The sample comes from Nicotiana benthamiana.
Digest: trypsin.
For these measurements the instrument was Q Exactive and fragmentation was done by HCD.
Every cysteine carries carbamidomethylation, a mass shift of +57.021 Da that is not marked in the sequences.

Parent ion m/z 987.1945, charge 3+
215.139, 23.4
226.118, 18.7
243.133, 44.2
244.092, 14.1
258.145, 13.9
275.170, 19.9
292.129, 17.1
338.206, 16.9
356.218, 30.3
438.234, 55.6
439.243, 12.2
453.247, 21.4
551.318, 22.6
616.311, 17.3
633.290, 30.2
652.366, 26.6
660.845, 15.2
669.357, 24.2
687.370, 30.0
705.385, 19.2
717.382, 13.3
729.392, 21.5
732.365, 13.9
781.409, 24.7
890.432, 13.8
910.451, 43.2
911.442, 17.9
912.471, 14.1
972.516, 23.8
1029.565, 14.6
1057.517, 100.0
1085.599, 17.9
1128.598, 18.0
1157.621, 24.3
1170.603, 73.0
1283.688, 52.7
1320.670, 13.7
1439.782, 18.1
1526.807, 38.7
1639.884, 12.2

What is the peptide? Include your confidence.
ELLFTTPGAVQYLSGVILFEETLYQK
Confidence: 99%

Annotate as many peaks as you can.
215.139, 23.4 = a(2)
226.118, 18.7 = internal PGA
243.133, 44.2 = b(2)
244.092, 14.1 = n/a
258.145, 13.9 = y(2)-NH3
275.170, 19.9 = y(2)
292.129, 17.1 = internal QY
338.206, 16.9 = b(3)-H2O
356.218, 30.3 = b(3)
438.234, 55.6 = y(3)
439.243, 12.2 = n/a
453.247, 21.4 = internal PGAVQ
551.318, 22.6 = y(4)
616.311, 17.3 = internal PGAVQY
633.290, 30.2 = n/a
652.366, 26.6 = y(5)
660.845, 15.2 = n/a
669.357, 24.2 = n/a
687.370, 30.0 = b(6)-H2O
705.385, 19.2 = b(6)
717.382, 13.3 = n/a
729.392, 21.5 = n/a
732.365, 13.9 = n/a
781.409, 24.7 = y(6)
890.432, 13.8 = n/a
910.451, 43.2 = y(7)
911.442, 17.9 = n/a
912.471, 14.1 = n/a
972.516, 23.8 = n/a
1029.565, 14.6 = b(10)
1057.517, 100.0 = y(8)
1085.599, 17.9 = n/a
1128.598, 18.0 = n/a
1157.621, 24.3 = b(11)
1170.603, 73.0 = y(9)
1283.688, 52.7 = y(10)
1320.670, 13.7 = b(12)
1439.782, 18.1 = y(12)
1526.807, 38.7 = y(13)
1639.884, 12.2 = y(14)

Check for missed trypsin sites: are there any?
None.